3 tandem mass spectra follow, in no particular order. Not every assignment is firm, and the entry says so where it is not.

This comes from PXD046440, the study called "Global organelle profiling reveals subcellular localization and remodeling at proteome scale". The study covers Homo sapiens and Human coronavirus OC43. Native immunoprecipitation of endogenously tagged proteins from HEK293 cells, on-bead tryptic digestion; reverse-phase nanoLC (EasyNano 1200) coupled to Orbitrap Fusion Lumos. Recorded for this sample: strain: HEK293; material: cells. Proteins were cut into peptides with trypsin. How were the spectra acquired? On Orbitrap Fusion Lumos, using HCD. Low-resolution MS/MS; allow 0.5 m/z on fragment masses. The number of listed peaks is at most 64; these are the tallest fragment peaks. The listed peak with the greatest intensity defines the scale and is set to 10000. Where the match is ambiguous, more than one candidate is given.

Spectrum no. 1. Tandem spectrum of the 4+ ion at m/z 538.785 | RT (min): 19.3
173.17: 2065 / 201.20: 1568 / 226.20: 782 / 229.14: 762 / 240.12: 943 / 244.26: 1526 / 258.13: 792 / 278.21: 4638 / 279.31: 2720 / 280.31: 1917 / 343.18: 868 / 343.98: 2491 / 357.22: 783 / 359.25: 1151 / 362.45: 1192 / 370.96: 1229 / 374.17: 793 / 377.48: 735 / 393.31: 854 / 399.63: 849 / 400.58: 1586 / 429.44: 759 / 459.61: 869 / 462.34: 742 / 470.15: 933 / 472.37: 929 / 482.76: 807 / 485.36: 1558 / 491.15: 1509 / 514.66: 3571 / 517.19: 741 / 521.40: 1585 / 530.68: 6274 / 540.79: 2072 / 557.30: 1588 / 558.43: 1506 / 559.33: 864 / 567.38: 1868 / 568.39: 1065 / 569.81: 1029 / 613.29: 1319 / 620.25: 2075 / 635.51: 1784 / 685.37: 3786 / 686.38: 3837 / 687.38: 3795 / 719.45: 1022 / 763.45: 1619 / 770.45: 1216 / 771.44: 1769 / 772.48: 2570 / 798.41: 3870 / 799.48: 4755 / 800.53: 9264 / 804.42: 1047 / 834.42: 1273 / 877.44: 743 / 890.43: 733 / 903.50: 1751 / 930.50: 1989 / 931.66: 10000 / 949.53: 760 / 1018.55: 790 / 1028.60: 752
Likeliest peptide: AREQQQQQQPLLHPPEPK (0.99)
Chemical formula: C93H150N30O29
Cleavages seen: 9 of 17
What each peak is: 799.48 y7-H2O | 686.38 y6-H2O | 514.66 y9^2 | 930.50 y8 | 567.38 y5 | 485.36 b4 | 244.26 y2 | 613.29 b5 | 834.42 y14^2 | 770.45 y13^2 | 470.15 y4 | 357.22 b3 | 226.20 y2-H2O | 890.43 b15^2

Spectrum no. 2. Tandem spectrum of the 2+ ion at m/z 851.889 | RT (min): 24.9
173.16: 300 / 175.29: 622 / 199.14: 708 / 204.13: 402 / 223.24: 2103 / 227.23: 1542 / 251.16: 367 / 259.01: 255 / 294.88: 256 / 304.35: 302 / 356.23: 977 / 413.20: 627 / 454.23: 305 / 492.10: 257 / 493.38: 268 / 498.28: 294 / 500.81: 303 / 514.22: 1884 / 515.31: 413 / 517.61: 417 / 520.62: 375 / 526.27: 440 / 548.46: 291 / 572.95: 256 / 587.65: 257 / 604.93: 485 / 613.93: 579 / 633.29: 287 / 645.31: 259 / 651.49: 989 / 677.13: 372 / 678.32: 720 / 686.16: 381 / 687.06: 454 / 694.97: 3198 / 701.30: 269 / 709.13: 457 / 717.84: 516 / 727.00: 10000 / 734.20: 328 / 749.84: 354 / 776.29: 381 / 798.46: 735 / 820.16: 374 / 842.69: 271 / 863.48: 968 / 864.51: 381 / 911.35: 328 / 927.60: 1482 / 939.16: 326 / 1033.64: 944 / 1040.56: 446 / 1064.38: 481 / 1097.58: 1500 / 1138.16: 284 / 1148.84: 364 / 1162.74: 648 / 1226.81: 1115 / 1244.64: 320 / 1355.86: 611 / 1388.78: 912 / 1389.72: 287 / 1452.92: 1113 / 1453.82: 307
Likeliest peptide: SYPEEGLEM[+15.9949]HPLER (0.99)
Chemical formula: C73H111N19O26S
Cleavages seen: 11 of 13
What each peak is: 727.00 y12^2 | 223.24 a2 | 514.22 y4 | 1097.58 y9 | 927.60 y7 | 1226.81 y10 | 1452.92 y12 | 651.49 y5 | 798.46 y6 | 175.29 y1 | 1355.86 y11 | 613.93 y10^2 | 1040.56 y8 | 515.31 y4 13C | 251.16 b2 | 1453.82 y12 13C | 304.35 y2 | 645.31 b6-H2O

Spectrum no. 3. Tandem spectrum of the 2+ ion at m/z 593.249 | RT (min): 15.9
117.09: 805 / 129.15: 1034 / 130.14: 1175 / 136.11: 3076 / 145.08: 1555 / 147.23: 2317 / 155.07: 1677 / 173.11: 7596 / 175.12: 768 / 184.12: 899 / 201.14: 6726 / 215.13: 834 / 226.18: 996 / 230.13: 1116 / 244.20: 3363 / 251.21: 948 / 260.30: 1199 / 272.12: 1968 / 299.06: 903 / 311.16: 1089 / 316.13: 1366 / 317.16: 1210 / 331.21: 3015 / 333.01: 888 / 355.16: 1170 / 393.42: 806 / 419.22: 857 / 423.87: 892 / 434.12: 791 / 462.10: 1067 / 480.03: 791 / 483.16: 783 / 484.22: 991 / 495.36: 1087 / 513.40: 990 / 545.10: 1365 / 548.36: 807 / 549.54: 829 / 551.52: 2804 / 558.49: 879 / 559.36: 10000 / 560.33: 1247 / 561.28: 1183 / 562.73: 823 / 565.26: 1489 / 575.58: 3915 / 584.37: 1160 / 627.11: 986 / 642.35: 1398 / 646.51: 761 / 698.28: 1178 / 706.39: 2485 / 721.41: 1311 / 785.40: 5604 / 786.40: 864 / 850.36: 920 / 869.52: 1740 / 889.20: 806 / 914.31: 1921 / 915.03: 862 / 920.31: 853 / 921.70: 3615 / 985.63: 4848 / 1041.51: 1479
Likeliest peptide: GSGDYM[+15.9949]PMSPK (0.65); or GSGDYMPM[+15.9949]SPK (0.30)
What each peak is under the best match: 559.36 y5 | 244.20 y2 | 136.11 imm(Y) | 331.21 y3 | 706.39 y6 | 147.23 y1 | 869.52 y7 | 145.08 b2 | 1041.51 y9 | 560.33 y5 13C | 317.16 b4 | 130.14 y1-NH3 | 584.37 prec-H2O^2 | 129.15 y1-H2O | 226.18 y2-H2O | 184.12 b3-H2O | 117.09 a2 | 480.03 b5